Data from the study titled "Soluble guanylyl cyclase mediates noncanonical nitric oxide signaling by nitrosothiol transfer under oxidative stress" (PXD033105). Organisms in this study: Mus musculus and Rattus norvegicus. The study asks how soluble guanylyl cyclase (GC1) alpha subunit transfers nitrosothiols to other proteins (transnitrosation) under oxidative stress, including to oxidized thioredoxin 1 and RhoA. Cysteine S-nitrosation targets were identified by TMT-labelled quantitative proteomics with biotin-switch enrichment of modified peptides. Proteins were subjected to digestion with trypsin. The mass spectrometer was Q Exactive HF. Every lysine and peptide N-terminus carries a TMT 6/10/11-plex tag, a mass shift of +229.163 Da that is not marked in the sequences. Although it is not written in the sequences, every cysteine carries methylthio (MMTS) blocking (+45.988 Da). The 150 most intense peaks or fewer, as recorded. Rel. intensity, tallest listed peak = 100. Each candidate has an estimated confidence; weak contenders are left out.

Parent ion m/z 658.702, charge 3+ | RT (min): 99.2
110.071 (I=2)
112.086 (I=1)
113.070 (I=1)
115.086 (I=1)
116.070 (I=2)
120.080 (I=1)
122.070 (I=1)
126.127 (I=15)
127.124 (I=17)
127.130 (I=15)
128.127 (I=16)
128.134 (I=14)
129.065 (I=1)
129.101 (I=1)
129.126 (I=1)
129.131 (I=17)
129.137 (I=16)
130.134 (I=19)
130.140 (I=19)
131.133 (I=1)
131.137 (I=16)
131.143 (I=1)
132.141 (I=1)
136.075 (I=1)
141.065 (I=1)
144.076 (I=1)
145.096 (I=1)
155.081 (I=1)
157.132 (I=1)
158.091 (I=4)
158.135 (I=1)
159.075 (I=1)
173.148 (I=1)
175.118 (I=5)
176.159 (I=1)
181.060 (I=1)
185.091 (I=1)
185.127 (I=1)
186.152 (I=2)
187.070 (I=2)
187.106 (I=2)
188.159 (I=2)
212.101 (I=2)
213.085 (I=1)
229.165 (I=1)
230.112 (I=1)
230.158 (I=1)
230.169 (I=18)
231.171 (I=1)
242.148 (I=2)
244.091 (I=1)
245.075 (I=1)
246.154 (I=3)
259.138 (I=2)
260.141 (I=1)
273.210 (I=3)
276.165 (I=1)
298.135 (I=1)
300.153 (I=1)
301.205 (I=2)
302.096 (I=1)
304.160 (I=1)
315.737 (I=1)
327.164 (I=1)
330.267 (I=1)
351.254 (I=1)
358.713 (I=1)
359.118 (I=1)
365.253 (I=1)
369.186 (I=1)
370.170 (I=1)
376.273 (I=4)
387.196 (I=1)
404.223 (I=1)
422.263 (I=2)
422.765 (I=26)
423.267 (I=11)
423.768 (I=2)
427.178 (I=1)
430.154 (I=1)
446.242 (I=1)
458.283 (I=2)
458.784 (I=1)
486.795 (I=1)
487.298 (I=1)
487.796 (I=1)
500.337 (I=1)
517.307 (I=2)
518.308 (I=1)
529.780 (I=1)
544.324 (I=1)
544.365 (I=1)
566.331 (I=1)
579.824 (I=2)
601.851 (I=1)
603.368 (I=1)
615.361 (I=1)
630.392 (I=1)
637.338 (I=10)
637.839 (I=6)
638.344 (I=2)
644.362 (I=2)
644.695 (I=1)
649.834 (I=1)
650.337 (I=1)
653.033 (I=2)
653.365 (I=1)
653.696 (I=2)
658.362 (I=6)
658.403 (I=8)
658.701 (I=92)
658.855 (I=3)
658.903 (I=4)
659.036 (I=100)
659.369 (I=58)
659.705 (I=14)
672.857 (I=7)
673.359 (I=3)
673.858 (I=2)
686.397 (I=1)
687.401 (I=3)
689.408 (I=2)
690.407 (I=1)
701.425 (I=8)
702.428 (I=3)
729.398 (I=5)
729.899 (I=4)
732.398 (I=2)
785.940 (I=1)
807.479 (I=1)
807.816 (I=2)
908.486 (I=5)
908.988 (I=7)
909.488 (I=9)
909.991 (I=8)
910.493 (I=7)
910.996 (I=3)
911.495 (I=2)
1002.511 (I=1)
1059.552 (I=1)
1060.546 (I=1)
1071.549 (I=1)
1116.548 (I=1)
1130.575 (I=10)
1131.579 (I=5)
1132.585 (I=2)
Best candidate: AKADAGGEDAILQTR
Match confidence: secure
Molecular formula: C78[13C]8H146N22[15N]2O28
Calculated mass: 1973.0947 Da
Backbone bonds with an ion: 12 of 14
Observed mass: 1973.084 Da
Residues the ladder does not order: K2-A3, G7-E8
Explained peaks:
112.086 imm. R-NH3
126.127 reporter
127.124 reporter
127.130 reporter
128.127 reporter
128.134 reporter
129.065 int AG
129.126 reporter
129.131 reporter
129.137 reporter
130.134 reporter
130.140 reporter
131.133 reporter
131.137 reporter
131.143 reporter
132.141 reporter iso1
157.132 int AI-CO
158.091 y1-NH3
159.075 int AD-CO
175.118 y1
185.127 int AI
187.070 int AD
212.101 int QT-H2O
230.112 int QT
230.169 tag ion
231.171 tag ion iso1
242.148 int LQ
244.091 int DAG
245.075 int ED
259.138 y2-NH3
260.141 y2-NH3 iso1
273.210 a1
276.165 y2
300.153 int DAI
301.205 b1
302.096 int GED
359.118 int GGED
365.253 b3 2+
387.196 y3-NH3
404.223 y3
422.765 b4 2+
423.267 b4 2+ iso1
423.768 b4 2+ iso2
458.283 b5 2+
458.784 b5 2+ iso1
486.795 b6 2+
487.298 b6 2+ iso1
517.307 y4
518.308 y4 iso1
544.324 int KAD
579.824 b8 2+
615.361 int KADA
630.392 y5
637.338 b9 2+
637.839 b9 2+ iso1
638.344 b9 2+ iso2
658.701 prec 3+
659.036 prec 3+ iso1
659.369 prec 3+ iso2
659.705 prec 3+ iso3
672.857 b10 2+
673.359 b10 2+ iso1
673.858 b10 2+ iso2
701.425 y6
702.428 y6 iso1
729.398 b11 2+
729.899 b11 2+ iso1
785.940 b12 2+
1002.511 y9
1130.575 y11
1131.579 y11 iso1
1132.585 y11 iso2